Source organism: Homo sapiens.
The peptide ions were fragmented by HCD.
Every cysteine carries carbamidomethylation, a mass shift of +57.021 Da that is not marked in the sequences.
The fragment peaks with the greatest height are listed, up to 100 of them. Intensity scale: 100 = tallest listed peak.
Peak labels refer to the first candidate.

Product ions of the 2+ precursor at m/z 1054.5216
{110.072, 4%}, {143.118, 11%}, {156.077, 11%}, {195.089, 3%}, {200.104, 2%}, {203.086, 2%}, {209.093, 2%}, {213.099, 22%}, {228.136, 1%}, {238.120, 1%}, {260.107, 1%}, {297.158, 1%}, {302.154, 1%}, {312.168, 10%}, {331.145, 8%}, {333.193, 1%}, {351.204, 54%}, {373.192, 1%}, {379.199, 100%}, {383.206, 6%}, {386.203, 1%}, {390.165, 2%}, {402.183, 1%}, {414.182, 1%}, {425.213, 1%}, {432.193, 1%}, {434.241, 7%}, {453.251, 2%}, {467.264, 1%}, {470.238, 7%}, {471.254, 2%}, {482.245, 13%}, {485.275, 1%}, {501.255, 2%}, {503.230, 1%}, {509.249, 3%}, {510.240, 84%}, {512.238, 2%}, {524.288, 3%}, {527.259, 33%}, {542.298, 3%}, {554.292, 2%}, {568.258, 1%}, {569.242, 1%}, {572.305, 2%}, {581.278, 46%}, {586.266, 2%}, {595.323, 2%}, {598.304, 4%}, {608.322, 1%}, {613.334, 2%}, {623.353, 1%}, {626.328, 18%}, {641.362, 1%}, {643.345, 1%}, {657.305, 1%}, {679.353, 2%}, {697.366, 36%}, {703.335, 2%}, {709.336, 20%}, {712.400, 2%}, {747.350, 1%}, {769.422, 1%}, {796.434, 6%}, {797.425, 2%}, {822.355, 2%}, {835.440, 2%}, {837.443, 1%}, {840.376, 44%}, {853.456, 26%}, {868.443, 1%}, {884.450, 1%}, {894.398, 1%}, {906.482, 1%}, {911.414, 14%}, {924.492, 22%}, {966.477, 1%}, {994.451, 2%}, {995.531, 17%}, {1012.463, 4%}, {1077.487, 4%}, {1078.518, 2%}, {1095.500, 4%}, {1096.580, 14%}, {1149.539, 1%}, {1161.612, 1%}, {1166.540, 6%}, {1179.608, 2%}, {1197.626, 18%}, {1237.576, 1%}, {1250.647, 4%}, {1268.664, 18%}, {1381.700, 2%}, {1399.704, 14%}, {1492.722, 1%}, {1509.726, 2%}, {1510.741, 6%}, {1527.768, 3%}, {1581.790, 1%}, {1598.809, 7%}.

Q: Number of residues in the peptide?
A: Number of residues: 23.

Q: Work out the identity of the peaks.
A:
ion	m/z
y1 +H	156.08
y2 +G	213.10
y3 +V	312.17
y4 +A	383.21
y5 +S	470.24
y6 +G	527.26
y7 +V	626.33
y8 +A	697.37
y9 +V	796.43
y10 +G	853.46
y11 +A	924.49
y12 +A	995.53
y13 +T	1096.58
y14 +T	1197.63
y15 +A	1268.66
y16 +M	1399.70
y17 +Q	1527.77
y18 +A	1598.81
b2 +(-17.03)-QP	209.09
b4 +GL	379.20
b5 +M	510.24
b6 +A	581.28
b7 +Q	709.34
b8 +M	840.38
b9 +A	911.41
b10 +T	1012.46
b17	1581.79
y2-H2O	195.09
y6-H2O	509.25
y7-H2O	608.32
y8-H2O	679.35
y10-H2O	835.44
y11-H2O	906.48
y14-H2O	1179.61
y15-H2O	1250.65
y16-H2O	1381.70
y17-NH3	1510.74
b10-H2O	994.45
b11-H2O	1095.50
b12-H2O	1166.54
b13-H2O	1237.58
a3	238.12
a4	351.20
a5	482.25
AQ internal	200.10
MA internal	203.09
AGV internal	228.14
QM internal	260.11
GLM internal	302.15
MAQ internal	331.15
GLMA internal	373.19
AQMA internal	402.18
QMAT internal	432.19
PGLMAQ internal	598.30
immonium H	110.07

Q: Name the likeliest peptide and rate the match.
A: (-17.03)-QPGLMAQMATTAAGVAVGSAVGH 0.99

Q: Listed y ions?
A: y1, y2, y3, y4, y5, y6, y7, y8, y9, y10, y11, y12, y13, y14, y15, y16, y17 and y18.